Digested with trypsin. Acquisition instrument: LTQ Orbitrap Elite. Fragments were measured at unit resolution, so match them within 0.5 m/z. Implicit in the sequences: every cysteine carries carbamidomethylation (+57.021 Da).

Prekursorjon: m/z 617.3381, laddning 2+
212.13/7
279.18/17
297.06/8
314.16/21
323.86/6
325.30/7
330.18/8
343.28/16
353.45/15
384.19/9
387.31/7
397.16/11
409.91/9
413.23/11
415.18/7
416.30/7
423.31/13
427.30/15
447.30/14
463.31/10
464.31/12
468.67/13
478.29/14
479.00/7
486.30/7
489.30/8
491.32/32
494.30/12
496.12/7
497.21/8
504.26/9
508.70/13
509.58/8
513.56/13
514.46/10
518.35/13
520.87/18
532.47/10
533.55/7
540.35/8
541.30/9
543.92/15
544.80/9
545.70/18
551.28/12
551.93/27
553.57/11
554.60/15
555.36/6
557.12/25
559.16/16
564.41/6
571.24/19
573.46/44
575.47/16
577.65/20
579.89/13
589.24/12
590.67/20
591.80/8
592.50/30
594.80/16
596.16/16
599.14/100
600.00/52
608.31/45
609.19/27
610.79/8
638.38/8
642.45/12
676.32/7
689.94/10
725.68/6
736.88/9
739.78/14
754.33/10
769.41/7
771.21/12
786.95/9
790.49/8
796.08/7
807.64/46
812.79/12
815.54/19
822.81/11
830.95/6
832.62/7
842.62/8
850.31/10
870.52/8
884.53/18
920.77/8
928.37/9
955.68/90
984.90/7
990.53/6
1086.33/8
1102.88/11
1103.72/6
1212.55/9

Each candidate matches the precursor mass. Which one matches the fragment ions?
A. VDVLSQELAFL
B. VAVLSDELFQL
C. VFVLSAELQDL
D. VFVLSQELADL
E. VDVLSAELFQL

VDVLSQELAFL, candidate A.

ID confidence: near certain, 99%
Peak identities:
mz,ion
279.18,y2
463.31,y4
592.50,y5
807.64,y7
920.77,y8
314.16,b3
427.30,b4
642.45,b6
884.53,b8
955.68,b9
790.49,y7-NH3
486.30,a5
608.31,prec-H2O²⁺